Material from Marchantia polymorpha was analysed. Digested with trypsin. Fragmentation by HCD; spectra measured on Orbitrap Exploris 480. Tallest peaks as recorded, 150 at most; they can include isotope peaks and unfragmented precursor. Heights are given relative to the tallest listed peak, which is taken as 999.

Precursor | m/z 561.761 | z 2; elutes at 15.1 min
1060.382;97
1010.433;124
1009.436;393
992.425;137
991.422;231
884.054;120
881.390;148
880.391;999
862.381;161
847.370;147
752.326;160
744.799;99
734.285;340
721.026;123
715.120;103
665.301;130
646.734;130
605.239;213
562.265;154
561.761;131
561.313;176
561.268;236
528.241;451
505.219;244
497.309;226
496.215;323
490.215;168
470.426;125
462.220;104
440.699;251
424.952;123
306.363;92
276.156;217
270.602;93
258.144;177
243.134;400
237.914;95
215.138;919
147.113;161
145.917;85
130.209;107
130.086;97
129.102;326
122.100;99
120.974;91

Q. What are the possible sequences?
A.
* IEGASHHDEK 0.99

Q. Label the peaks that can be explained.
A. 129.102 = y1-H2O | 130.086 = y1-NH3 | 147.113 = y1 | 215.138 = a2 | 243.134 = b2 | 258.144 = y2-H2O | 276.156 = y2 | 440.699 = y8++ | 496.215 = y9-H2O++ | 505.219 = y9++ | 528.241 = y4 | 561.761 = p++ | 562.265 = p++ isotope | 665.301 = y5 | 752.326 = y6 | 847.370 = b8 | 862.381 = y8-H2O | 880.391 = y8 | 881.390 = y8 isotope | 991.422 = y9-H2O | 992.425 = y9-H2O isotope | 1009.436 = y9 | 1010.433 = y9 isotope

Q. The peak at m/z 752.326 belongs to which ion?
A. m/z 752.326 is labelled y6, which refers to the last 6 residues (SHHDEK), charge 1+.

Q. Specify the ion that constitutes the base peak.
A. Ion: y8. m/z: 880.391. Corresponds to the last 8 residues (GASHHDEK), charge 1+.

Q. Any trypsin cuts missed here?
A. Missed sites: 0.

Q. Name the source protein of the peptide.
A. Uncharacterized protein (AXG93_786s1030, A0A176WKC5), residues 38 to 47.